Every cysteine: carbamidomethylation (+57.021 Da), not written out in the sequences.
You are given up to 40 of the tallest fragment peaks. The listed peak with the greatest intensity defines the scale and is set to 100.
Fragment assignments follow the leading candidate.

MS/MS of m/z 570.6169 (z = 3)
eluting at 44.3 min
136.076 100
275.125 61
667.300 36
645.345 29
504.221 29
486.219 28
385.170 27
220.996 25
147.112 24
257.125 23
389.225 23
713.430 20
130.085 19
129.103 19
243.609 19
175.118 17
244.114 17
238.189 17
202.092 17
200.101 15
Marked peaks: 147.112: y1; 645.345: y6; 275.125: b2; 202.092: b3++; 504.221: b4; 667.300: b5; 129.103: y1-H2O; 130.085: y1-NH3; 385.170: b3-H2O; 486.219: b4-H2O; 243.609: b4-H2O++; 257.125: internal ANA; 136.076: imm(Y)
Candidate sequences:
1. HHQTYVNNANAALEK (fairly confident, 90%)
Species: Streptococcus pneumoniae

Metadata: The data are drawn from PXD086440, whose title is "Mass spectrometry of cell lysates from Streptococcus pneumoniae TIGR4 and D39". Species listed for the study: Streptococcus pneumoniae TIGR4 and Streptococcus pneumoniae D39. enzyme=trypsin. Spectrometer: Q Exactive HF.